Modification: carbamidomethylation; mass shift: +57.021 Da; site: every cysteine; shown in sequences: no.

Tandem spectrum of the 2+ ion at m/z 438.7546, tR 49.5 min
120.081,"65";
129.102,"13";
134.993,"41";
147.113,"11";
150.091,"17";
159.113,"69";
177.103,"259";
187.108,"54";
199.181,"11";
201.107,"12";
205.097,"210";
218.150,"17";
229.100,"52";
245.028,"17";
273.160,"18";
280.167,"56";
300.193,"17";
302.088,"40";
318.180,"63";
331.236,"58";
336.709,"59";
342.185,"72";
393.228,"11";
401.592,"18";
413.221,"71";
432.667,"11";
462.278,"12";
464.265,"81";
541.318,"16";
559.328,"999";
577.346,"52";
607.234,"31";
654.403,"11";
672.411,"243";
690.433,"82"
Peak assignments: imm(F) = 120.08 | y1-H2O = 129.10 | y1 = 147.11 | a2 = 177.10 | internal PM-CO = 201.11 | b2 = 205.10 | y2 = 218.15 | internal PM = 229.10 | y5++ = 280.17 | b3 = 318.18 | y3 = 331.24 | y6++ = 336.71 | internal IPM = 342.19 | internal PMLA = 413.22 | y4 = 462.28 | y5 = 559.33 | y6 = 672.41
Proposed sequence: GFIPMLAK (prob. 0.99)
Elemental formula: C42H69N9O9S
Calculated mass: 875.4939 Da
Cleavages seen: 6 of 7
Protein match: Conserved oligomeric Golgi complex subunit 3 (COG3, Q96JB2)
Location: 221-228
Organism: Homo sapiens
Observed mass: 875.495 Da
Stretches of unproven order: G1-F2

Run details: Species of origin: Homo sapiens. Ions fragmented via HCD.